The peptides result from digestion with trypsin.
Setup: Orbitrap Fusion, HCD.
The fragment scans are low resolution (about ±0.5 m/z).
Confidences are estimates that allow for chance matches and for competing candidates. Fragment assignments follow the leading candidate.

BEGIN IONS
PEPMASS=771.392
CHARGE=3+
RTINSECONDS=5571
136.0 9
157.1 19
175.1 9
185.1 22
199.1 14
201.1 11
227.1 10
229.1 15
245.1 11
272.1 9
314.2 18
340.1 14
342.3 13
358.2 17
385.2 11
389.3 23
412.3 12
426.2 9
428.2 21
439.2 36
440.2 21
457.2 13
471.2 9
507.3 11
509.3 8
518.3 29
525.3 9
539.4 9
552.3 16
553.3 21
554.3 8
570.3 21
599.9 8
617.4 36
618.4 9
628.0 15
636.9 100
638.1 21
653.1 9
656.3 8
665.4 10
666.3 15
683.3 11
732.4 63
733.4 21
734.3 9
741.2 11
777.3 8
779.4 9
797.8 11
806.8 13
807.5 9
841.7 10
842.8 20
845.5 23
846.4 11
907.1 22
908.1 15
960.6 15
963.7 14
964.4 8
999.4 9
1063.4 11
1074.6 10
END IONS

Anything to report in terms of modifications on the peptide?
No, there is none to report.

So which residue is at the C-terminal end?
Residue: arginine (R).

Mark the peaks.
mz,ion
175.1,y1
389.3,y3
518.3,y4
617.4,y5
732.4,y6
845.5,y7
960.6,y8
1074.6,y9
636.9,y11++
358.2,b4
457.2,b5
570.3,b6
439.2,b5-H2O
552.3,b6-H2O
553.3,b6-NH3
665.4,b7-H2O
666.3,b7-NH3
779.4,b8-NH3
554.3,b6-NH3 M+1
618.4,y5 M+1
733.4,y6 M+1
846.4,y7 M+1

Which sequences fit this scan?
EGGNVLLLDEPTNDLDVETLR
Reliability: 99%

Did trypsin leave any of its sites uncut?
None.

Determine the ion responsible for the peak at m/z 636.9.
It is y11++ at m/z 636.9: the last 11 residues (PTNDLDVETLR), charge 2+.